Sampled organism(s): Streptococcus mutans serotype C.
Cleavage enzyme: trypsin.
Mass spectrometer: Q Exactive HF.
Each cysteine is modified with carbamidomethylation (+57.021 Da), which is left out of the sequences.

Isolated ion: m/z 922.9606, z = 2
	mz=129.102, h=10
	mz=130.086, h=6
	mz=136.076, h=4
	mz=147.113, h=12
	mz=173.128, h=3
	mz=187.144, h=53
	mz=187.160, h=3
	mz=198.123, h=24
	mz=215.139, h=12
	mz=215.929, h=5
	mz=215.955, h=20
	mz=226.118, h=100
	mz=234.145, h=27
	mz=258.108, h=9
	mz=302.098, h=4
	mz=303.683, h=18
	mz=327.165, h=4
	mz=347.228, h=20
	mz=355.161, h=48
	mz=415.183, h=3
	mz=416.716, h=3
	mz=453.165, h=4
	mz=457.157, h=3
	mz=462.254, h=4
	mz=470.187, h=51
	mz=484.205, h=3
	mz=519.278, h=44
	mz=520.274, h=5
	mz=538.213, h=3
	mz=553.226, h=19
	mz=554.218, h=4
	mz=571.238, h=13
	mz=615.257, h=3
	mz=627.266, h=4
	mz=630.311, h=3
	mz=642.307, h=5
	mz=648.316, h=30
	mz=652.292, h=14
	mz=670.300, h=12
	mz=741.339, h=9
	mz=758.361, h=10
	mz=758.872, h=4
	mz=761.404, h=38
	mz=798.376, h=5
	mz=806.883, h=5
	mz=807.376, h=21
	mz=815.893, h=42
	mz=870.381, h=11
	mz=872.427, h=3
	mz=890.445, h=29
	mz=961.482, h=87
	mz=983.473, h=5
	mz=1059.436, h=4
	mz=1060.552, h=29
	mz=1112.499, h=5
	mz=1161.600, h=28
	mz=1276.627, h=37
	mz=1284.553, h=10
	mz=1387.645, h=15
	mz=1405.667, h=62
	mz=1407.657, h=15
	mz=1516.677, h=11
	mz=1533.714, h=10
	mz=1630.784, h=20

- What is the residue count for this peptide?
  Length: 17 residues.

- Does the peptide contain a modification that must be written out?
  The answer is no.

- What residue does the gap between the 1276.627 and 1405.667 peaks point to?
  The separation is 129.040, consistent with glutamate (E) at residue mass 129.043.

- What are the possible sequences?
  TLPQEDTVAELEGDLSK (prob. 99%)

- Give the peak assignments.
  129.102 -> y1-H2O | 130.086 -> y1-NH3 | 147.113 -> y1 | 187.144 -> a2 | 198.123 -> internal-PQ-CO | 215.139 -> b2 | 226.118 -> internal-PQ | 234.145 -> y2 | 258.108 -> internal-QE | 302.098 -> internal-EGD | 347.228 -> y3 | 355.161 -> internal-PQE | 415.183 -> internal-LEGD | 462.254 -> y4 | 470.187 -> internal-PQED | 519.278 -> y5 | 571.238 -> internal-PQEDT | 630.311 -> y6-H2O | 648.316 -> y6 | 670.300 -> internal-PQEDTV | 758.361 -> y14-H2O^2 | 761.404 -> y7 | 806.883 -> y15-H2O^2 | 807.376 -> y15-NH3^2 | 815.893 -> y15^2 | 872.427 -> y16^2 | 890.445 -> y8 | 961.482 -> y9 | 1060.552 -> y10 | 1161.600 -> y11 | 1276.627 -> y12 | 1405.667 -> y13 | 1533.714 -> y14 | 1630.784 -> y15

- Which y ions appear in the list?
  y1, y2, y3, y4, y5, y6, y7, y8, y9, y10, y11, y12, y13, y14, y15 and y16.

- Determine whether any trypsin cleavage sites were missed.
  No.